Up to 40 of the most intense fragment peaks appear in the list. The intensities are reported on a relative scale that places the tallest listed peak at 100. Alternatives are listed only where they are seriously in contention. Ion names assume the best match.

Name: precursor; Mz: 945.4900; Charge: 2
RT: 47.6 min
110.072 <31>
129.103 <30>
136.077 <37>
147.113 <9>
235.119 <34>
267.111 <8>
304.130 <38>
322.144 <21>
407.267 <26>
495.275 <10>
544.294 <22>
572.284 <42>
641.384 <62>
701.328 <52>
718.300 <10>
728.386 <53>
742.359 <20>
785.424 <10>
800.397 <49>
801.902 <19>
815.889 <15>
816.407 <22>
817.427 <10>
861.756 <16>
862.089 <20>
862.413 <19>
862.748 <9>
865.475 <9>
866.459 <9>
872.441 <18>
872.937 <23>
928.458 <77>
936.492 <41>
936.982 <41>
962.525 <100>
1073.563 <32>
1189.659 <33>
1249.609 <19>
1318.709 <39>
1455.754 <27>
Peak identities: 962.525 [y8], 928.458 [b8], 641.384 [y5], 728.386 [y12^2+], 701.328 [b6], 800.397 [b7], 572.284 [b5], 936.492 [precursor-H2O^2+], 936.982 [precursor-NH3^2+], 1318.709 [y11], 304.130 [b3-H2O], 136.077 [immonium Y], 235.119 [internal PH], 1189.659 [y10], 1073.563 [y9-NH3], 110.072 [immonium H], 129.103 [y1-H2O], 1455.754 [y12], 407.267 [y3], 872.937 [b15^2+ isotope], 544.294 [a5], 322.144 [b3], 742.359 [b13^2+], 1249.609 [b11], 872.441 [b15^2+], 815.889 [b14^2+], 495.275 [internal PHFL], 865.475 [y7], 866.459 [y14^2+], 147.113 [y1], 267.111 [internal HE]
Putative peptide: ASYLHEVQPHSPHFLK
Probability: 0.99
Modified residues: none
Calculated monoisotopic mass: 1888.9584 Da
Intensity explained: 88%
Cleavages seen: 12 of 15
Precursor neutral mass: 1888.965 Da
Order taken from the database: A1-S2, H10-S11, P12-H13

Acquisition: The biological source of the sample is Homo sapiens. Fragmentation by HCD.